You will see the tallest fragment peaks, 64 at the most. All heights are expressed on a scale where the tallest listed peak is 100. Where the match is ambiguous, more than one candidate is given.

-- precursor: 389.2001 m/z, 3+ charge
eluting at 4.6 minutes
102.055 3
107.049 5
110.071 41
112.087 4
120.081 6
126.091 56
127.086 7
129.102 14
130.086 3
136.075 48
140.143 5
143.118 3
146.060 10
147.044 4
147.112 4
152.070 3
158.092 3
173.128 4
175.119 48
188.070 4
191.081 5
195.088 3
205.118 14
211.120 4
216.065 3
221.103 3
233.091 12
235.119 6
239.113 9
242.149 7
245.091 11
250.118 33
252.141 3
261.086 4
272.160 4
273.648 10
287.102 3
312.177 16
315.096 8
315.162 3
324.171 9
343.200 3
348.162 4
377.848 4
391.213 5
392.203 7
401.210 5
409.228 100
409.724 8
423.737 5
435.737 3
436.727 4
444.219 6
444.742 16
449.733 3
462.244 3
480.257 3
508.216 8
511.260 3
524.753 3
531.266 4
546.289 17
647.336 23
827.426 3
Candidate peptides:
1. NYAK[+42.0106]THPHR (near certain)
PTMs: acetylation on K4
Formula: C51H76N18O14
Error: -0.3 ppm
Share of listed intensity explained: 72%
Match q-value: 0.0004
Source protein: Isocitrate dehydrogenase [NADP] (idh, Q9KZF3)
Neutral mass: 1164.578 Da
Order not fixed by the main ion series: N1-Y2, A3-K4
Ions assigned:
110.071: imm H
112.087: imm R-NH3
126.091: imm K(ac)-NH3
136.075: imm Y
143.118: imm K(ac)
158.092: y(1)-NH3
175.119: y(1)
205.118: y(3) 2+
211.120: internal TH-CO
221.103: internal TH-H2O
235.119: internal HP
239.113: internal TH
242.149: internal AK[+42.0106]
250.118: a(2)
261.086: b(2)-NH3
272.160: internal K[+42.0106]T
273.648: y(4) 2+
312.177: y(2)
315.162: y(5)-H2O 2+
324.171: y(5) 2+
392.203: y(3)-NH3
409.228: y(3)
435.737: y(7)-H2O 2+
444.742: y(7) 2+
480.257: internal AK[+42.0106]TH
546.289: y(4)
647.336: y(5)

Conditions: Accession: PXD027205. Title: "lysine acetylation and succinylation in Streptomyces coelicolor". Taxonomy: Streptomyces coelicolor. The sample: strain: M145; material: mycelium cells; medium: TSB with 50 mM glucose; time: log phase, 2 days. The proteins were cleaved with trypsin. Instrument: Q Exactive HF-X (fragmentation by HCD).